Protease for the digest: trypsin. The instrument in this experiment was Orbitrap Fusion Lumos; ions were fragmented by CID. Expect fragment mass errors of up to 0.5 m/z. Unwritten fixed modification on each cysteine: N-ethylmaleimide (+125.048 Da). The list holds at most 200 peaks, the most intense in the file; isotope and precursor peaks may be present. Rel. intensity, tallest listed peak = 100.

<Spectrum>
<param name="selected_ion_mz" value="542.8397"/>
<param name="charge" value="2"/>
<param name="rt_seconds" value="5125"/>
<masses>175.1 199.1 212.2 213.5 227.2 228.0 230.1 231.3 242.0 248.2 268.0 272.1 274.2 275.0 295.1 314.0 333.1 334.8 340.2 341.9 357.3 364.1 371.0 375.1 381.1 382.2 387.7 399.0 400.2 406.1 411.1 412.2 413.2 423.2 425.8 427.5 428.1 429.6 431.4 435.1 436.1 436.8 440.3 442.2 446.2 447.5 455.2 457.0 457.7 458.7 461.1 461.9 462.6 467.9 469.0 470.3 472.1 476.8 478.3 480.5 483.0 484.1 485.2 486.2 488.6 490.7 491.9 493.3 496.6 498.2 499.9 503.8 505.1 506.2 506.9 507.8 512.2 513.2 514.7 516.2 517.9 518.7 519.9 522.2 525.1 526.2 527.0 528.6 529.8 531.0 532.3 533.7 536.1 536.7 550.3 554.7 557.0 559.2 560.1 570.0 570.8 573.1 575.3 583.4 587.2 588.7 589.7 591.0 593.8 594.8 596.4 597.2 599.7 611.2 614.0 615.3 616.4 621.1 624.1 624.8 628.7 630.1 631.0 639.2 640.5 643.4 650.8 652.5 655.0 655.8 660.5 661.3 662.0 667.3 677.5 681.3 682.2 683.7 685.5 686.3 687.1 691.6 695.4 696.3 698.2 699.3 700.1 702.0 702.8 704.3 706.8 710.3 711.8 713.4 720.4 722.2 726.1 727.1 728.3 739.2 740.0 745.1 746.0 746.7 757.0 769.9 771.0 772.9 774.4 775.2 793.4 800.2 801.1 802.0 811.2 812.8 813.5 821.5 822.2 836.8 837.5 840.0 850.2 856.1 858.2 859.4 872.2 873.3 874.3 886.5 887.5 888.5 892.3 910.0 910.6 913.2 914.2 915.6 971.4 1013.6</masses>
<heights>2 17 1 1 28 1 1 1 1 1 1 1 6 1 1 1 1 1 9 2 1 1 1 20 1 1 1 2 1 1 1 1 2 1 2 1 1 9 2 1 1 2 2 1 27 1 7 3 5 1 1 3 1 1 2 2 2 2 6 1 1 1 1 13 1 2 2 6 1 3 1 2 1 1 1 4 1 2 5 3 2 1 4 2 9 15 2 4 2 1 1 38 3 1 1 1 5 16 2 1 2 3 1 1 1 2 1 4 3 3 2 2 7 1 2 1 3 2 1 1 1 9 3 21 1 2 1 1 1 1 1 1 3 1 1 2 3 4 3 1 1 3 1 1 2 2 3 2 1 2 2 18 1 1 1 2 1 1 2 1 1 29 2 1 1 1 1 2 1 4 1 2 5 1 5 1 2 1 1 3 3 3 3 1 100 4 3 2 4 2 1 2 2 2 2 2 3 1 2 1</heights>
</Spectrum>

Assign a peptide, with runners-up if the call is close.
LILDALATVR [almost certain, 99%]

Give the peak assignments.
199.1: a2, 227.2: b2, 274.2: y2, 340.2: b3, 375.1: y3, 429.6: y8²⁺, 446.2: y4, 455.2: b4, 486.2: y9²⁺, 526.2: b5, 527.0: b5 iso1, 533.7: p-H2O²⁺, 559.2: y5, 560.1: y5 iso1, 630.1: y6, 631.0: y6 iso1, 639.2: b6, 710.3: b7, 728.3: y7-NH3, 745.1: y7, 746.0: y7 iso1, 811.2: b8, 858.2: y8, 859.4: y8 iso1, 971.4: y9